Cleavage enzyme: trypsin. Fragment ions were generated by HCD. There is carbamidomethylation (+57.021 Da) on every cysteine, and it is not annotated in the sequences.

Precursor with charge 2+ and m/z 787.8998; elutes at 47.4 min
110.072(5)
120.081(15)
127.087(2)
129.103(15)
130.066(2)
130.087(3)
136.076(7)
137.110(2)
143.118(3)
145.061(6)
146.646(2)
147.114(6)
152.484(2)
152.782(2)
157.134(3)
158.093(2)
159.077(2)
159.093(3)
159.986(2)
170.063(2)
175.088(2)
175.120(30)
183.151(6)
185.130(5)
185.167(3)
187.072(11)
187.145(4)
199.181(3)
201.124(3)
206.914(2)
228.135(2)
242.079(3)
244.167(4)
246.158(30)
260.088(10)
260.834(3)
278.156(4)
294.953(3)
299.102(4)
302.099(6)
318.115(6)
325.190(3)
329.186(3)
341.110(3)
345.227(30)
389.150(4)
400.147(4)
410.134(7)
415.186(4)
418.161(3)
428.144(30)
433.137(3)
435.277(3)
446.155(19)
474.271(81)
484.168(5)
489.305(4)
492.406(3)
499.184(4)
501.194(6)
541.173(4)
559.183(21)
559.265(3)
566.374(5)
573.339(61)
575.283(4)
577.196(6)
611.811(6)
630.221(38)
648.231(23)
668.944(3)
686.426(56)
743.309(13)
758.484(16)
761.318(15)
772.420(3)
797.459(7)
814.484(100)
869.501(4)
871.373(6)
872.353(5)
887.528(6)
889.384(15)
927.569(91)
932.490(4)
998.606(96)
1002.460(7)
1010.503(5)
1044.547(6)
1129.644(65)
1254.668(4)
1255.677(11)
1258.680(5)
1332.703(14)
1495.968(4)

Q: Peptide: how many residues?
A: Its length is 15 residues.

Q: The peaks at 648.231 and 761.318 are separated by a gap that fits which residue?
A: The spacing of 113.087 matches leucine or isoleucine (L/I), whose residue mass is 113.084.

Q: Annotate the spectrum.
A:
ion	m/z
b2	145.061
internal AL-CO	157.134
y1-NH3	158.093
internal GE-CO	159.077
y1	175.120
internal AL	185.130
internal GE	187.072
b3-H2O	242.079
y2	246.158
b3	260.088
b4-H2O	299.102
internal DGE	302.099
internal GEM	318.115
y3	345.227
internal GEMA	389.150
a5	418.161
b5-H2O	428.144
b5	446.155
y4	474.271
b6-H2O	559.183
y5	573.339
b6	577.196
b7-H2O	630.221
b7	648.231
y6	686.426
b8-H2O	743.309
b8	761.318
y7-NH3	797.459
y7	814.484
b9-H2O	871.373
b9-NH3	872.353
b9	889.384
y8	927.569
y9	998.606
b10	1002.460
y10	1129.644
y11	1258.680

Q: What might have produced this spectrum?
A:
1) SGDGEMALQLVEVAR, probability 99%

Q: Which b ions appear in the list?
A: b2, b3, b5, b6, b7, b8, b9 and b10.

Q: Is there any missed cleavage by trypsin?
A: Zero.

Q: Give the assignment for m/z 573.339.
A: m/z 573.339 = y5; the last 5 residues (VEVAR), charge 1+.